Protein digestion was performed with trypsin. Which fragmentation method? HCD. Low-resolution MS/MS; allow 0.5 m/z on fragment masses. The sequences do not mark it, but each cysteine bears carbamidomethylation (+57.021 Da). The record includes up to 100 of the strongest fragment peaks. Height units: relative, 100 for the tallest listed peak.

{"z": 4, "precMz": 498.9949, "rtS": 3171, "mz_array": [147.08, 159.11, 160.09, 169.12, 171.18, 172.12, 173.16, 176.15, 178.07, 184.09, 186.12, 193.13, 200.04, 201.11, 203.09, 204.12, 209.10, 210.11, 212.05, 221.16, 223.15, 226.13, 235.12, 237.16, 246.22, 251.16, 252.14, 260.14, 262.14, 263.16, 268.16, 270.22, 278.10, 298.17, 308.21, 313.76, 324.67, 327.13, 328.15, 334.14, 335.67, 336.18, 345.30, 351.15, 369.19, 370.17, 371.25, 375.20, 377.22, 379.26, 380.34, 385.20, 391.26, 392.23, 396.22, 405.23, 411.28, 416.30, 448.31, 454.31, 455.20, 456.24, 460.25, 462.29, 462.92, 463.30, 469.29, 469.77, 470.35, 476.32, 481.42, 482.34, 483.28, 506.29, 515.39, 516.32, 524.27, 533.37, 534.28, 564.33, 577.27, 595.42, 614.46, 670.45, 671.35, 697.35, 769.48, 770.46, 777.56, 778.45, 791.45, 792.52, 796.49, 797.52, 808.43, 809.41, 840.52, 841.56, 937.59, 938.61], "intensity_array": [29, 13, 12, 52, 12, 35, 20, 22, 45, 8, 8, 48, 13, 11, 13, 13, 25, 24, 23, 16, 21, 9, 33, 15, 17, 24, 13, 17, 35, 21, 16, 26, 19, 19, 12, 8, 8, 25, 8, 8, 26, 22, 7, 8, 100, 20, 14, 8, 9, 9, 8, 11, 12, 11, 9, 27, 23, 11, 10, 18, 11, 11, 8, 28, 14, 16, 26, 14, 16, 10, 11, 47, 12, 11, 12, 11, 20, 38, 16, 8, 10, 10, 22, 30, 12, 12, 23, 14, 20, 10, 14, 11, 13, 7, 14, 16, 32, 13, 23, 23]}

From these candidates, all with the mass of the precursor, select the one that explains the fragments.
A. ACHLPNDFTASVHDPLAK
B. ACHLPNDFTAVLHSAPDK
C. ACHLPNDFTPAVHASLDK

Select C (ACHLPNDFTPAVHASLDK).

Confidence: secure
Ion assignments: b3+ = 369.19; b4+ = 482.34; y5+ = 533.37; y2+ = 262.14; y8+ = 840.52; y6+ = 670.45; y1+ = 147.08; y4+ = 462.29; y9++ = 469.29; y9+ = 937.59; y7+ = 769.48; b3+ isotope = 370.17; y5+ isotope = 534.28; y7+ isotope = 770.46; b7+ = 808.43; y8+ isotope = 841.56; b4+ isotope = 483.28; y6+ isotope = 671.35; b10++ = 577.27; b3-H2O+ = 351.15; y3+ = 375.20; y9-H2O++ = 460.25